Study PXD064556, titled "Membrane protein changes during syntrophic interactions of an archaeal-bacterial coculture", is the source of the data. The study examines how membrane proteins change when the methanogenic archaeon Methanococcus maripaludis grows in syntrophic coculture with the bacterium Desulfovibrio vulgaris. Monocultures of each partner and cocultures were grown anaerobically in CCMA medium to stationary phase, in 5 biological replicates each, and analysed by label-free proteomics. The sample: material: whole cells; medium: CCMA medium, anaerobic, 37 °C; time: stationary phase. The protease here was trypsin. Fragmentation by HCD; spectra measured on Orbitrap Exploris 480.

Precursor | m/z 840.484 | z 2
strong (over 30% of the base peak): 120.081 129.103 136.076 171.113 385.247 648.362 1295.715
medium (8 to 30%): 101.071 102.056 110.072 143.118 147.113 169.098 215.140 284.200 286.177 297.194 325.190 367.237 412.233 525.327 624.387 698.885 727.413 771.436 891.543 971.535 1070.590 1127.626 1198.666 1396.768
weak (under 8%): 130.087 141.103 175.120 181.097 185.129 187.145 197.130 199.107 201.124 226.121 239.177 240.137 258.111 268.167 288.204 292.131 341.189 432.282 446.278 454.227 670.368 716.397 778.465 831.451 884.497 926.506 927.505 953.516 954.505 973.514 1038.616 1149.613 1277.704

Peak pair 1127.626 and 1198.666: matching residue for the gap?
Delta = 71.040; match: alanine (A) (residue mass 71.037).

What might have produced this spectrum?
VAITPAGVEAFVLAGHK (confidence 99%)

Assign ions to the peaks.
147.113 [y1 +K]; 412.233 [y4 +AGH]; 624.387 [y6 +VL]; 971.535 [y9 +EAF]; 1127.626 [y11 +GV]; 1198.666 [y12 +A]; 1295.715 [y13 +P]; 648.362 [y13++]; 698.885 [y14++ +T]; 171.113 [b2 +VA]; 284.200 [b3 +I]; 385.247 [b4 +T]; 129.103 [y1-H2O]; 130.087 [y1-NH3]; 953.516 [y9-H2O]; 954.505 [y9-NH3]; 1277.704 [y13-H2O]; 367.237 [b4-H2O]; 143.118 [a2]; 141.103 [internal-PA-CO]; 169.098 [internal-PA]; 181.097 [internal-TP-H2O]; 185.129 [internal-AI]; 187.145 [internal-IT-CO]; 197.130 [internal-IT-H2O]; 199.107 [internal-TP]; 215.140 [internal-IT]; 226.121 [internal-PAG]; 268.167 [internal-AIT-H2O]; 286.177 [internal-AIT]; 325.190 [internal-PAGV]; 102.056 [E immonium]; 110.072 [H immonium]; 120.081 [F immonium]

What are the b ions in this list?
b2, b3 and b4.

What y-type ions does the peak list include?
y1, y4, y6, y9, y11, y12, y13 and y14.

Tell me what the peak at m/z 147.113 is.
The signal at m/z 147.113 corresponds to y1, namely the last residue (K), charge 1+.

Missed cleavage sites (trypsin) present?
No missed sites.